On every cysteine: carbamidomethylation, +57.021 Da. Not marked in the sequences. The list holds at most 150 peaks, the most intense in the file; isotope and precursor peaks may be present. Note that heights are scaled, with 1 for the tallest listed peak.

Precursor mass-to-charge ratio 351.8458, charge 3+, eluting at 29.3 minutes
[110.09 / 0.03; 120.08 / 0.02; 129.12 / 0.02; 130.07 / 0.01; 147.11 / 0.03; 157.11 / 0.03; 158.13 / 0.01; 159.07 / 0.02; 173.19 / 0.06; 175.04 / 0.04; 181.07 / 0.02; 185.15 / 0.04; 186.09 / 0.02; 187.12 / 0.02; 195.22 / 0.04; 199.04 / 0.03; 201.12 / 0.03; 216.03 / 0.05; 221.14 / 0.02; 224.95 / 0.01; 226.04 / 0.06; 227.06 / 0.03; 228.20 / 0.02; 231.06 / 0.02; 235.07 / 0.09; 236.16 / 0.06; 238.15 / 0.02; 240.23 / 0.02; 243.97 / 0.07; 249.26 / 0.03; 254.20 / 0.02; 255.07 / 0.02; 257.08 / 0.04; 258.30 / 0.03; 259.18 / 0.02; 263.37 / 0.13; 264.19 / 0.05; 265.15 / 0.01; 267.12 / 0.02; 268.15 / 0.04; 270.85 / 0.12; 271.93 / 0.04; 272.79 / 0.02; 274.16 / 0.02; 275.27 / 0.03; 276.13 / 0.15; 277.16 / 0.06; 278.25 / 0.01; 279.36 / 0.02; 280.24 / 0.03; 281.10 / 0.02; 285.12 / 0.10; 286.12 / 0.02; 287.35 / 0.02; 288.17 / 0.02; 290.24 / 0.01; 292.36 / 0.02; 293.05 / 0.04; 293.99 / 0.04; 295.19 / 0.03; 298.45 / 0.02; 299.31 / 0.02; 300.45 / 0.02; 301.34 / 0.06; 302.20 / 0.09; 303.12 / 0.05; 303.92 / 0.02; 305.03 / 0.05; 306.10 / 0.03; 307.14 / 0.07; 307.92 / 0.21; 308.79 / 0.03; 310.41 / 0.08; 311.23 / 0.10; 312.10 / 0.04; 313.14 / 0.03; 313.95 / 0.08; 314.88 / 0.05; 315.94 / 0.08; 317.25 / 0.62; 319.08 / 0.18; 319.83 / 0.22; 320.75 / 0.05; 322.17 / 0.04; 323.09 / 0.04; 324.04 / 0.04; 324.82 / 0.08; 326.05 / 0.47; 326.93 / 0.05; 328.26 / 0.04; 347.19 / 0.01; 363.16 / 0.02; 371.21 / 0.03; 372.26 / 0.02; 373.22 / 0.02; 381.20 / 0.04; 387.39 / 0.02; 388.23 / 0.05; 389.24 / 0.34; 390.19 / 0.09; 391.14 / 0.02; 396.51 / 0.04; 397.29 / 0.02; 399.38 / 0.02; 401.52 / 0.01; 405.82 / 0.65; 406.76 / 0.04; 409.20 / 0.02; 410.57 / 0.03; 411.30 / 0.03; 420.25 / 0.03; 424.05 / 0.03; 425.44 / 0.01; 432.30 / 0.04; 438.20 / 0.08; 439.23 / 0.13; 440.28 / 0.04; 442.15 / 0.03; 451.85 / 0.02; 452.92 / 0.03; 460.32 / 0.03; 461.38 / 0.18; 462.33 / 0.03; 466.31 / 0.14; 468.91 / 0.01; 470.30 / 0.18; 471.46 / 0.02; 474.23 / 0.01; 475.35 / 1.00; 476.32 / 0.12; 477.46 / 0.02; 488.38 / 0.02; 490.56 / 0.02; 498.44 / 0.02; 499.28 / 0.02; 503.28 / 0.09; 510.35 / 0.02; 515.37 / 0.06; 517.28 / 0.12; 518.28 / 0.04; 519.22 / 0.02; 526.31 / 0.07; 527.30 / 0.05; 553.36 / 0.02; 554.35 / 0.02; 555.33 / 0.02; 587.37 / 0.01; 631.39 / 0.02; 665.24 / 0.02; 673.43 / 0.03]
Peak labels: imm(H) = 110.09 | imm(F) = 120.08 | y1+ = 175.04 | y2+ = 276.13 | y7+++ = 313.95 | y3+ = 389.24 | y3+ isotope = 390.19 | y6++ = 405.82 | y7-H2O++ = 461.38 | y7++ = 470.30 | y4+ = 526.31 | b5+ = 665.24 | y5+ = 673.43
Possible sequences:
1) NEHFHLTR: 0.99
PTMs: none
Precursor mass error: +0.4 ppm
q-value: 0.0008
Order taken from the database: none

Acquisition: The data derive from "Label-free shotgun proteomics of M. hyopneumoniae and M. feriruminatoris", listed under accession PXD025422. Species in the dataset: Mesomycoplasma hyopneumoniae 232 and Mycoplasma feriruminatoris. Sample conditions: strain: 232; material: cells; medium: Hayflick medium without glucose with 0.5% sodium pyruvate; time: 48 h growth. The proteins underwent trypsin digestion. The mass spectrometer used was LTQ Orbitrap Velos, with CID as the fragmentation method. Fragment masses are of low resolution, good to about 0.5 m/z.